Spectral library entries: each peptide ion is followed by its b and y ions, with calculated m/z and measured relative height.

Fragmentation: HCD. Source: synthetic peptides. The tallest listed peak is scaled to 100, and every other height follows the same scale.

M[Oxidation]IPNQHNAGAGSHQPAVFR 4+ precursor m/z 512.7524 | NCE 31
175.119: 8% y_1; 261.127: 12% b_2; 295.176: 7% y_5(2+); 322.187: 5% y_2; 421.256: 2% y_3
427.735: 5% y_7(2+); 483.576: 2% y_14(3+); 487.221: 7% b_14(3+); 492.293: 3% y_4; 499.762: 3% y_9(2+)
535.281: 2% y_10(2+); 563.791: 8% y_11(2+); 564.277: 14% y_16(3+); 589.346: 100% y_5; 596.628: 79% y_17(3+)
599.310: 8% y_12(2+); 600.281: 25% b_5; 625.297: 3% b_18(3+); 656.331: 11% y_13(2+); 717.404: 13% y_6
724.861: 11% y_14(2+); 788.890: 3% y_15(2+); 845.911: 2% y_16(2+); 851.383: 5% b_7; 854.463: 3% y_7
998.517: 2% y_9; 1197.612: 2% y_12

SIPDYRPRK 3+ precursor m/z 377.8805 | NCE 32
147.113: 2% y_1; 201.123: 8% b_2; 278.688: 1% y_4(2+); 360.219: 100% y_5(2+); 400.267: 7% y_3
417.733: 10% y_6(2+); 466.259: 51% y_7(2+); 522.801: 1% y_8(2+); 719.431: 1% y_5; 834.458: 1% y_6

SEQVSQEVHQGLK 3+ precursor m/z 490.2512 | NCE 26
147.113: 19% y_1; 159.113: 3% y_3(2+); 217.082: 62% b_2; 291.672: 2% y_5(2+); 317.218: 5% y_3
341.206: 3% y_6(2+); 345.140: 23% b_3; 405.727: 6% y_7(2+); 444.209: 7% b_4; 445.277: 6% y_4
469.756: 10% y_8(2+); 513.272: 100% y_9(2+); 562.807: 82% y_10(2+); 582.336: 12% y_5; 605.278: 7% b_11(2+)
626.836: 82% y_11(2+); 691.357: 10% y_12(2+); 810.447: 9% y_7; 938.505: 3% y_8; 1025.537: 11% y_9